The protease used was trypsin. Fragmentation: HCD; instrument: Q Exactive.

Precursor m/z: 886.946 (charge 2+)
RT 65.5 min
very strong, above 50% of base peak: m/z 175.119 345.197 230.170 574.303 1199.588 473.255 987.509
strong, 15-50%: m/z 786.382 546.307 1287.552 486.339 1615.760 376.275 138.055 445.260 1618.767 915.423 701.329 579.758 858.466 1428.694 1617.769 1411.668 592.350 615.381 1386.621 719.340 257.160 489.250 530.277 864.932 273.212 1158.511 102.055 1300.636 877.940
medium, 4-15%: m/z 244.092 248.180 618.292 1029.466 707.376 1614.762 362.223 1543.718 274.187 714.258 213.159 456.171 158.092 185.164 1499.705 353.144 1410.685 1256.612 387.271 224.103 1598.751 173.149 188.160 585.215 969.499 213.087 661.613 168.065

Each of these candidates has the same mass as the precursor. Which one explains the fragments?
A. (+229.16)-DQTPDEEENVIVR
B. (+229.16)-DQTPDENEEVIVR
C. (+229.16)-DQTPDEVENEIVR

Select B ((+229.16)-DQTPDENEEVIVR). Matches among the b and y ions: 18 for A, 20 for B and 16 for C.

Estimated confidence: very high, 99%
Peak labels:
  175.12 y1
  345.20 b1
  230.17 intact tag
  574.30 b3
  1199.59 y10
  473.26 b2
  987.51 y8
  786.38 b5
  546.31 a3
  1287.55 b9
  486.34 y4
  445.26 a2
  915.42 b6
  858.47 y7
  1428.69 y12
  1411.67 y12-NH3
  615.38 y5
  1386.62 b10
  257.16 y2-NH3
  1158.51 b8
  102.06 imm E
  1300.64 y11
  877.94 p-H2O(2+)
  244.09 int EN
  1029.47 b7
  274.19 y2
  714.26 int PDENEE
  213.16 int VI
  456.17 int PDEN
  158.09 y1-NH3
  185.16 int VI-CO
  1499.71 b11
  1410.69 y12-H2O
  387.27 y3
  585.22 int PDENE
  969.50 y8-H2O
  213.09 int PD